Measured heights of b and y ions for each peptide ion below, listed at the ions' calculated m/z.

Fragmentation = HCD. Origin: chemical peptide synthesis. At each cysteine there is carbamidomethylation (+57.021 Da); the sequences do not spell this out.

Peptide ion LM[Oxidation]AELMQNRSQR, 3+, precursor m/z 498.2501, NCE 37
175.12		249 [y1]
261.13		85 [b2]
273.66		6 [y4^2]
303.18		28 [y2]
330.68		24 [y5^2]
332.16		11 [b3]
390.21		93 [y3]
394.71		46 [y6^2]
460.23		98 [y7^2]
516.77		353 [y8^2]
581.29		282 [y9^2]
616.81		1000 [y10^2]
690.33		92 [y11^2]
788.41		10 [y6]
919.45		7 [y7]
1032.54		10 [y8]

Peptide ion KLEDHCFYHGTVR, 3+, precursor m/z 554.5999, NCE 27
175.12		73 [y1]
242.19		48 [b2]
274.19		15 [y2]
285.16		270 [y5^2]
366.69		71 [y6^2]
371.23		33 [b3]
375.24		19 [y3]
392.18		85 [b6^2]
432.26		379 [y4]
440.23		24 [y7^2]
465.71		107 [b7^2]
486.26		131 [b4]
520.24		185 [y8^2]
547.24		129 [b8^2]
569.32		356 [y5]
588.77		574 [y9^2]
615.77		183 [b9^2]
623.31		73 [b5]
644.28		43 [b10^2]
646.29		215 [y10^2]
710.81		825 [y11^2]
732.38		205 [y6]
744.34		46 [b12^2]
767.35		1000 [y12^2]
783.35		21 [b6]
879.45		143 [y7]
930.41		51 [b7]
1039.48		88 [y8]
1093.48		87 [b8]

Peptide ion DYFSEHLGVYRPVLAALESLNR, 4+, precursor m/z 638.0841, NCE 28
175.12		87 [y1]
245.14		43 [y4^2]
279.10		184 [b2]
289.16		130 [y2]
366.21		102 [y6^2]
402.25		173 [y3]
489.28		734 [y4]
559.62		50 [b14^3]
618.32		721 [y5]
636.70		76 [y17^3]
708.72		217 [y19^3]
731.40		170 [y6]
751.43		87 [y13^2]
757.75		880 [y20^3]
782.38		83 [b13^2]
802.44		98 [y7]
829.47		125 [y15^2]
838.93		235 [b14^2]
873.48		52 [y8]
874.44		567 [b15^2]
886.01		68 [y16^2]
909.96		1000 [b16^2]
966.50		232 [b17^2]
1031.03		76 [b18^2]